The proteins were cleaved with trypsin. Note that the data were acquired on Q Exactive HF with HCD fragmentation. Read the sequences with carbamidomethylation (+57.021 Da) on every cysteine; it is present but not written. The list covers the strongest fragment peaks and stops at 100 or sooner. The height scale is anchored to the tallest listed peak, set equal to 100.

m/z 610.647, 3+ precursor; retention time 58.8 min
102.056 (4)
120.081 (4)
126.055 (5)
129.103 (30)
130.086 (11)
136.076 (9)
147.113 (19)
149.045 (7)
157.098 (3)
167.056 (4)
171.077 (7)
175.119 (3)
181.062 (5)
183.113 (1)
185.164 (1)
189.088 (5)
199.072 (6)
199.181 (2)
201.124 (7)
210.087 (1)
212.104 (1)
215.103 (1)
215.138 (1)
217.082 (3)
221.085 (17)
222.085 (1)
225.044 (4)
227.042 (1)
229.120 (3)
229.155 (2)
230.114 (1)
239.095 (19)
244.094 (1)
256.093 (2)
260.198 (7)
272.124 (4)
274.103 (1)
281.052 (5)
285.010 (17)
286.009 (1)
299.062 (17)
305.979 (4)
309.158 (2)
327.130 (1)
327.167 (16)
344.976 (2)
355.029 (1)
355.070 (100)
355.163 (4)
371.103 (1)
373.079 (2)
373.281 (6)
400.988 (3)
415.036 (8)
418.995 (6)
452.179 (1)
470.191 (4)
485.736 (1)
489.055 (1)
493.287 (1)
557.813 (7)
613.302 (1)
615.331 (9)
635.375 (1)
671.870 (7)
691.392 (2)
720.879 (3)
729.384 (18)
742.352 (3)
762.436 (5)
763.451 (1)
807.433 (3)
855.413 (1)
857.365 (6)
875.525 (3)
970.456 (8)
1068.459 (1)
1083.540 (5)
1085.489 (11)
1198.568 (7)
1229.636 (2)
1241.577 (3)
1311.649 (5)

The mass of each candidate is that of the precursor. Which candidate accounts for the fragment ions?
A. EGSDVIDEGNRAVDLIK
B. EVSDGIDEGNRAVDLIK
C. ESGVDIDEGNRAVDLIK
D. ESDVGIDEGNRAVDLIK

ESGVDIDEGNRAVDLIK, choice C. The b and y ion matches total 9 for A, 9 for B, 12 for C and 10 for D.

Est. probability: 99%
Assignments: 102.056 = a1, 129.103 = y1-H2O, 130.086 = y1-NH3, 147.113 = y1, 189.088 = a2, 199.072 = b2-H2O, 217.082 = b2, 256.093 = b3-H2O, 260.198 = y2, 272.124 = int GVD, 274.103 = b3, 355.163 = b4-H2O, 373.281 = y3, 470.191 = b5-H2O, 493.287 = y9++, 557.813 = y10++, 615.331 = y11++, 671.870 = y12++, 720.879 = y13-NH3++, 729.384 = y13++, 807.433 = y15++, 1229.636 = y11